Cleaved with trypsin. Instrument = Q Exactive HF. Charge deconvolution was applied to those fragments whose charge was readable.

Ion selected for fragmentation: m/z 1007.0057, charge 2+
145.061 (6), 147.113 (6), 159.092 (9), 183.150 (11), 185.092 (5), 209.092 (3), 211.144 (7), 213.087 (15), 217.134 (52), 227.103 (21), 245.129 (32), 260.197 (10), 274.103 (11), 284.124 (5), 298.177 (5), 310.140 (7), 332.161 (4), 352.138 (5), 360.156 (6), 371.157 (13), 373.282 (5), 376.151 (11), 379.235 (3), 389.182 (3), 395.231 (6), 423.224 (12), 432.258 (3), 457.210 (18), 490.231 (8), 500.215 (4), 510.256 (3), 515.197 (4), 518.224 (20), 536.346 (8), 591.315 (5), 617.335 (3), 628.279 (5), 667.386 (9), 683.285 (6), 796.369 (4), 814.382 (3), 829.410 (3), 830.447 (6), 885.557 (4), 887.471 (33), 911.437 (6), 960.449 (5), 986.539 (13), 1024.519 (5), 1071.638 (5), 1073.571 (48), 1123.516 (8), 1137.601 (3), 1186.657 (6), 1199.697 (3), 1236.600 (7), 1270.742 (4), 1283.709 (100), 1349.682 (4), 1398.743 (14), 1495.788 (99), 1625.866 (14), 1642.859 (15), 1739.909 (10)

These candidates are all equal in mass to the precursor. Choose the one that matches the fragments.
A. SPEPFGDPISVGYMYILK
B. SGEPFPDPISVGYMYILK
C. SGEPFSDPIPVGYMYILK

Answer B: SGEPFPDPISVGYMYILK. The b and y ions that match come to 13 for A, 19 for B and 15 for C.

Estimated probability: 99%
What each peak is:
| m/z | ion |
|---|---|
| 145.061 | b2 |
| 147.113 | y1 |
| 183.150 | internal PI-28 |
| 185.092 | internal PD-28 |
| 209.092 | internal EP-18 |
| 211.144 | internal PI |
| 213.087 | internal PD |
| 217.134 | internal PF-28 |
| 227.103 | internal EP |
| 245.129 | internal PF |
| 260.197 | y2 |
| 274.103 | b3 |
| 284.124 | internal GEP |
| 298.177 | internal PIS |
| 310.140 | internal PDP |
| 360.156 | internal FPD |
| 371.157 | b4 |
| 373.282 | y3 |
| 423.224 | internal PDPI |
| 457.210 | internal PFPD |
| 490.231 | a5 |
| 500.215 | b5-18 |
| 510.256 | internal PDPIS |
| 515.197 | internal GYMY |
| 518.224 | b5 |
| 536.346 | y4 |
| 667.386 | y5 |
| 830.447 | y6 |
| 887.471 | y7 |
| 986.539 | y8 |
| 1073.571 | y9 |
| 1186.657 | y10 |
| 1283.709 | y11 |
| 1398.743 | y12 |
| 1495.788 | y13 |
| 1642.859 | y14 |
| 1739.909 | y15 |